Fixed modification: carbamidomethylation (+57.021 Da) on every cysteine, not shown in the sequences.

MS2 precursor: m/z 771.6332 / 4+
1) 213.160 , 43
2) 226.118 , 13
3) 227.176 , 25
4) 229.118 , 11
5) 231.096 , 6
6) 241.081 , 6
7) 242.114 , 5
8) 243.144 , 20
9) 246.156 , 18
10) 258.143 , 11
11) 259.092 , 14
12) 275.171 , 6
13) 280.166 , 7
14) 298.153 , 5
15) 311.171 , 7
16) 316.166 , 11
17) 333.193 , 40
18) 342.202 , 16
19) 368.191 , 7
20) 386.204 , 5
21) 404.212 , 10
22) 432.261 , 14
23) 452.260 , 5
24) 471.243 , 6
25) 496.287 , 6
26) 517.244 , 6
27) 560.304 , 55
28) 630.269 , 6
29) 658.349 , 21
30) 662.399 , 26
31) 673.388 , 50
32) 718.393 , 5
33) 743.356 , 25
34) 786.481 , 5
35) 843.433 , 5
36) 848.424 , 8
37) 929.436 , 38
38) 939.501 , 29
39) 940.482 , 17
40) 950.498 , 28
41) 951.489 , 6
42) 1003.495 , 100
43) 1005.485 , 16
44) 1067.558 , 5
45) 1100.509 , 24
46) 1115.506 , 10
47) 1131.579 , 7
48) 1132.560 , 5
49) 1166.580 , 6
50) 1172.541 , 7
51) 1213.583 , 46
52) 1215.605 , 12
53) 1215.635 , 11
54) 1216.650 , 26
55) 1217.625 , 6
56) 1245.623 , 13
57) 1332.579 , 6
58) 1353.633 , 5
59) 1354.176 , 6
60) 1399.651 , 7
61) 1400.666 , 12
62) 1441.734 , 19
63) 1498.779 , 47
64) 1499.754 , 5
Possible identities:
1) IVEEPSSKDDIWWGPVNKPM(+15.99)TPEVWK (almost certain, 99%)
Molecular formula: C142H211N33O42S
Theoretical neutral mass: 3082.5110 Da
Matched intensity: 43%
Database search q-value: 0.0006
Neutral mass: 3082.504 Da
Residues whose order the peaks leave open: I1-V2, P5-D10, P15-V16, P19-T21, P22-E23, W25-K26
Peak labels:
1) 213.160 , 43 "b2"
2) 226.118 , 13 "?"
3) 227.176 , 25 "?"
4) 229.118 , 11 "?"
5) 231.096 , 6 "?"
6) 241.081 , 6 "?"
7) 242.114 , 5 "?"
8) 243.144 , 20 "?"
9) 246.156 , 18 "?"
10) 258.143 , 11 "?"
11) 259.092 , 14 "?"
12) 275.171 , 6 "?"
13) 280.166 , 7 "?"
14) 298.153 , 5 "?"
15) 311.171 , 7 "int. PVN"
16) 316.166 , 11 "y2-NH3"
17) 333.193 , 40 "y2"
18) 342.202 , 16 "b3"
19) 368.191 , 7 "int. GPVN"
20) 386.204 , 5 "?"
21) 404.212 , 10 "?"
22) 432.261 , 14 "y3"
23) 452.260 , 5 "?"
24) 471.243 , 6 "b4"
25) 496.287 , 6 "?"
26) 517.244 , 6 "?"
27) 560.304 , 55 "?"
28) 630.269 , 6 "int. PSSKDD"
29) 658.349 , 21 "y5"
30) 662.399 , 26 "?"
31) 673.388 , 50 "?"
32) 718.393 , 5 "?"
33) 743.356 , 25 "?"
34) 786.481 , 5 "?"
35) 843.433 , 5 "?"
36) 848.424 , 8 "?"
37) 929.436 , 38 "?"
38) 939.501 , 29 "?"
39) 940.482 , 17 "?"
40) 950.498 , 28 "?"
41) 951.489 , 6 "?"
42) 1003.495 , 100 "y8"
43) 1005.485 , 16 "?"
44) 1067.558 , 5 "?"
45) 1100.509 , 24 "b10"
46) 1115.506 , 10 "?"
47) 1131.579 , 7 "y9"
48) 1132.560 , 5 "?"
49) 1166.580 , 6 "?"
50) 1172.541 , 7 "?"
51) 1213.583 , 46 "b11"
52) 1215.605 , 12 "?"
53) 1215.635 , 11 "?"
54) 1216.650 , 26 "?"
55) 1217.625 , 6 "?"
56) 1245.623 , 13 "y10"
57) 1332.579 , 6 "?"
58) 1353.633 , 5 "?"
59) 1354.176 , 6 "?"
60) 1399.651 , 7 "b12"
61) 1400.666 , 12 "b12 isotope"
62) 1441.734 , 19 "y12"
63) 1498.779 , 47 "y13"
64) 1499.754 , 5 "?"

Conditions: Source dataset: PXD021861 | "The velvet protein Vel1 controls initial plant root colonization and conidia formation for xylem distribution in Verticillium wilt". Sample species: Verticillium dahliae JR2. The sample: strain: JR2; material: mycelium; medium: potato dextrose medium; time: 72 h growth; extract: GFP-Trap affinity pull-down. Digested with trypsin. The peptides were measured on Q Exactive HF. The peak lists were processed by MaxQuant, which moves fragments of known charge to their 1+ m/z.